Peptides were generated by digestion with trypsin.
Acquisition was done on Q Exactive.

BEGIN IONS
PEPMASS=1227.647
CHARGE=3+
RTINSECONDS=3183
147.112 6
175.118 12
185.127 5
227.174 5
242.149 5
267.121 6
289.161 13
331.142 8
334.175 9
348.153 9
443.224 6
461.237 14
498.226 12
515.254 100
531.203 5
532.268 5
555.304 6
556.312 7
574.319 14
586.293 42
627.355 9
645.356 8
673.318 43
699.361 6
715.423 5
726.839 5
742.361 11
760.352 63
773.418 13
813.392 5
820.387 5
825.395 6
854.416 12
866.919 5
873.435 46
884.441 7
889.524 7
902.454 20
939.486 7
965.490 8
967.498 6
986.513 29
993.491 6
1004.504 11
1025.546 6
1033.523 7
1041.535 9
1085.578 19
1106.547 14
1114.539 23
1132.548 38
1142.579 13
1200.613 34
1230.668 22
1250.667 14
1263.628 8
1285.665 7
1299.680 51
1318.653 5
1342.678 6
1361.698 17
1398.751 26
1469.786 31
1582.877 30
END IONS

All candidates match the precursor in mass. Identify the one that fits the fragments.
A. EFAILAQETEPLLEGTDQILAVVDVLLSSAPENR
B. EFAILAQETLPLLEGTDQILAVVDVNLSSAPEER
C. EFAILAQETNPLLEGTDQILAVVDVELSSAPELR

A fits best. Counting the matched b and y ions gives 22 for A, 7 for B and 7 for C.

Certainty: 99%
Peak assignments: 175.118 -> y1 +R, 289.161 -> y2 +N, 515.254 -> y4 +PE, 586.293 -> y5 +A, 673.318 -> y6 +S, 760.352 -> y7 +S, 873.435 -> y8 +L, 986.513 -> y9 +L, 1085.578 -> y10 +V, 1200.613 -> y11 +D, 1299.680 -> y12 +V, 1398.751 -> y13 +V, 1469.786 -> y14 +A, 1582.877 -> y15 +L, 348.153 -> b3 +EFA, 461.237 -> b4 +I, 574.319 -> b5 +L, 645.356 -> b6 +A, 773.418 -> b7 +Q, 902.454 -> b8 +E, 1132.548 -> b10 +TE, 1342.678 -> b12 +PL, 498.226 -> y4-NH3, 443.224 -> b4-H2O, 556.312 -> b5-H2O, 884.441 -> b8-H2O, 1114.539 -> b10-H2O, 185.127 -> internal AI, 227.174 -> internal IL, 242.149 -> internal QI